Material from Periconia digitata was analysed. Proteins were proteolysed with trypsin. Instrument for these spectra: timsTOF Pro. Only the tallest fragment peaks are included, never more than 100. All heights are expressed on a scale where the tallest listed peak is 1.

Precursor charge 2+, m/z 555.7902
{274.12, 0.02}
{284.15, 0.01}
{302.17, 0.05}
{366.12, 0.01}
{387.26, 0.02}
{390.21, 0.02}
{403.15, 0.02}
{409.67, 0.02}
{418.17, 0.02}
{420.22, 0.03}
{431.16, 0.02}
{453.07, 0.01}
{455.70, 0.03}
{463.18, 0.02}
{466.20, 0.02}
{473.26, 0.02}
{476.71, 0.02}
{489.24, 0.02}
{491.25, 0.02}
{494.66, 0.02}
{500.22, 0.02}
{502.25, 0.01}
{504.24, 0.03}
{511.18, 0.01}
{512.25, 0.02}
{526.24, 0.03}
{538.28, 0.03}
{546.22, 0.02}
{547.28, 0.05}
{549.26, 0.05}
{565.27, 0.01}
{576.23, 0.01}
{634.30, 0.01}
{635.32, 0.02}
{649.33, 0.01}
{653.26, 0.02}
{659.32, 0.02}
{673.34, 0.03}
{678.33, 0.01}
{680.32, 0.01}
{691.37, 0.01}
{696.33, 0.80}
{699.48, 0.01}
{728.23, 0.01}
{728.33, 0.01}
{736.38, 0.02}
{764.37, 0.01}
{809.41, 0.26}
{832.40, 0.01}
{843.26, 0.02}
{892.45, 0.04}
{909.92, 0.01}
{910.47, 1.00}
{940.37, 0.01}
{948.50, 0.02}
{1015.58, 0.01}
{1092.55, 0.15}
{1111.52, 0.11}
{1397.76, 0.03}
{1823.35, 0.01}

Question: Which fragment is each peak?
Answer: 302.17 (b3); 420.22 (y3); 491.25 (TLFE internal); 547.28 (parent-17^2); 549.26 (y4); 673.34 (b6-18); 678.33 (y5-18); 691.37 (b6); 696.33 (y5); 809.41 (y6); 892.45 (y7-18); 910.47 (y7)

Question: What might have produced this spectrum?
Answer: SITLFEWSK, 99%